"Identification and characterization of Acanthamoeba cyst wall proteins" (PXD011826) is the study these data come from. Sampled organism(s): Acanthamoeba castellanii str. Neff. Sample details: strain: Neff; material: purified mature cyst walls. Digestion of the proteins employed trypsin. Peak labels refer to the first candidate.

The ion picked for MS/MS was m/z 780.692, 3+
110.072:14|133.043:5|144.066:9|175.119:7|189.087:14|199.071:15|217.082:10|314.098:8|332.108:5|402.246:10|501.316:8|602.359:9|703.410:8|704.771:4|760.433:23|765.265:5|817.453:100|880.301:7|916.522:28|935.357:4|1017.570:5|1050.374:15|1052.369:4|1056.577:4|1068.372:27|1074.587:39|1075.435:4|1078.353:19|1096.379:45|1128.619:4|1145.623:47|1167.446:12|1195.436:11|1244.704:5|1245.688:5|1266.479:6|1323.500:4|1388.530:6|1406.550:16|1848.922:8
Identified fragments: imm. H = 110.072; imm. C(cam) = 133.043; y(1)+ = 175.119; a(2)+ = 189.087; b(2)-H2O+ = 199.071; b(2)+ = 217.082; b(3)-H2O+ = 314.098; b(3)+ = 332.108; y(4)+ = 402.246; y(5)+ = 501.316; y(6)+ = 602.359; y(7)+ = 703.410; y(8)+ = 760.433; y(9)+ = 817.453; y(10)+ = 916.522; y(11)+ = 1017.570; y(12)-H2O+ = 1056.577; y(12)+ = 1074.587; b(10)-H2O+ = 1078.353; b(10)+ = 1096.379; y(13)+ = 1145.623; a(11)+ = 1167.446; b(11)+ = 1195.436; y(14)+ = 1244.704; b(12)+ = 1266.479; b(13)+ = 1323.500; b(14)-H2O+ = 1406.550; y(20)+ = 1848.922
Peptide: DTDC(cam)N(deam)GHGTHVAGTVGGTTVGVAR - high, 90%
Modifications: carbamidomethylation on C4 and deamidation on N5
Monoisotopic mass: 2339.0560 Da
Measured neutral mass: 2339.054 Da